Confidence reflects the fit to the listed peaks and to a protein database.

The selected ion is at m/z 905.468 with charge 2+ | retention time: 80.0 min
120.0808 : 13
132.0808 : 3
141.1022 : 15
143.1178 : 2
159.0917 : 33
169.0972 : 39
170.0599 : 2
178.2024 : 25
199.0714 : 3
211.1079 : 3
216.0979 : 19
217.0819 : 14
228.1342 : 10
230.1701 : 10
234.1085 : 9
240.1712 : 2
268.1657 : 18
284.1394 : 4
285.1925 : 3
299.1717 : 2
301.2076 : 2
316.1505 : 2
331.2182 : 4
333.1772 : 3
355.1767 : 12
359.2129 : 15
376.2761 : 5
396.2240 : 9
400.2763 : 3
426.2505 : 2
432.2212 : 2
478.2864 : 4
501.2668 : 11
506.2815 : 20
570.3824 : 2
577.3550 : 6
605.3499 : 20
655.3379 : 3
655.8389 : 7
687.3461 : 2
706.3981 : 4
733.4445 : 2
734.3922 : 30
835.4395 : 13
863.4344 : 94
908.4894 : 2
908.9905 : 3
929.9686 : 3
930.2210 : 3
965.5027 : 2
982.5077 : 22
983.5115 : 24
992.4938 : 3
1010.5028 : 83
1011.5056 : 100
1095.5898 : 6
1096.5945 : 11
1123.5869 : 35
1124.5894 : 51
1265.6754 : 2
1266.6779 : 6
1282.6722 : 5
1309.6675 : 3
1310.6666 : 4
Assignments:
  234.1085 y2
  333.1772 y3
  501.2668 y5
  687.3461 y6
  359.2129 b1
  506.2815 b2
  605.3499 b3
  734.3922 b4
  863.4344 b5
  1010.5028 b6
  1123.5869 b7
  1309.6675 b8
  216.0979 y2-H2O
  217.0819 y2-NH3
  316.1505 y3-NH3
  992.4938 b6-H2O
  331.2182 a1
  478.2864 a2
  577.3550 a3
  706.3981 a4
  835.4395 a5
  982.5077 a6
  1095.5898 a7
  141.1022 int PA-CO
  169.0972 int PA
  228.1342 int VQ
  268.1657 int PAV
  284.1394 int WP
  299.1717 int AVQ
  355.1767 int WPA
  396.2240 int PAVQ
  120.0808 Imm-F
  159.0917 Imm-W
  230.1701 whole tag
  983.5115 a6 13C
  1011.5056 b6 13C
Leading candidate: [TMT6plex]-EFVEEFIWPAVQS
Confidence: secure, 99%
Alternative assignments: none
Mods: a TMT 6/10/11-plex tag on the N-terminus; Molecular formula: C84[13C]4H125N16[15N]O24; Calculated mass: 1808.9188 Da; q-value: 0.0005; Taxon: Mus musculus

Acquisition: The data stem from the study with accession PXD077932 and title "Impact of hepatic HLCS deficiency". Sample source (organism): Mus musculus. Recorded for this sample: run type: fraction series; material: liver; genotype: Hlcs floxed; time: 24 h fasted; tmt mix: eGFP-injected control and iCre-injected Hlcs liver knockout; fraction: 4. The sample was digested using trypsin. Instrument used: Orbitrap Fusion Lumos. Fragmentation used: HCD.